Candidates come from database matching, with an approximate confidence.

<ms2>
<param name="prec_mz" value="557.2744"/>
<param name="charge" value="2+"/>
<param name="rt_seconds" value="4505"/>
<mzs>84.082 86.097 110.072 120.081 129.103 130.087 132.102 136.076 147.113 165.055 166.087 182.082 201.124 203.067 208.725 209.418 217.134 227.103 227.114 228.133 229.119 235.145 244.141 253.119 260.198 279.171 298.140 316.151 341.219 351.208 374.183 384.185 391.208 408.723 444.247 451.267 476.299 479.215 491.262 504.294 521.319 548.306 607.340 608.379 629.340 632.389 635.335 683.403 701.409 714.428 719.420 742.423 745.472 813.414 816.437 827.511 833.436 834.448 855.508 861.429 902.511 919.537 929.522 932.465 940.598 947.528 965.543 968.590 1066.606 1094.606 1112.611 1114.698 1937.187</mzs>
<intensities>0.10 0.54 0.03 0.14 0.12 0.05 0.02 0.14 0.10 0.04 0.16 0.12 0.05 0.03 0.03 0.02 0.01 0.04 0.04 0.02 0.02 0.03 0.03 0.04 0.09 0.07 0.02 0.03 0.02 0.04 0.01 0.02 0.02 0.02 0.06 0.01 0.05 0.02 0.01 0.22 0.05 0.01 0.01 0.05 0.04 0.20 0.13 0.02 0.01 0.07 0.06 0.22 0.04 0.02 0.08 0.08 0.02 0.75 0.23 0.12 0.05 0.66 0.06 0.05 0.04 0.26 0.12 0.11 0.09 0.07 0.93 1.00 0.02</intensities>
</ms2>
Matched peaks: 182.082: y1 +Y | 253.119: y2 +A | 479.215: y4 +PE | 244.141: b2 +SR | 391.208: b3 +F | 504.294: b4 +L | 635.335: b5 +M | 861.429: b7 +PE | 932.465: b8 +A | 227.114: b2-17 | 374.183: b3-17 | 476.299: a4 | 607.340: a5 | 833.436: a7 | 86.097: immonium L/I | 120.081: immonium F | 136.076: immonium Y
Rank 1: SRFLMPEAY (confidence 99%)
PTMs: none
Chemical formula: C51H76N12O14S
Error: +1.6 ppm
Explained intensity: 20%
Bonds covered: 6 of 8
Precursor neutral mass: 1112.534 Da

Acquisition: The sample is from Homo sapiens. Experimental condition: material: lung tumor tissue; clinical group: non-small cell lung carcinoma; extract: MHC class I immunoprecipitation (W6/32), eluted peptides. No protease step here; the peptides were measured undigested. Run on orbitrap.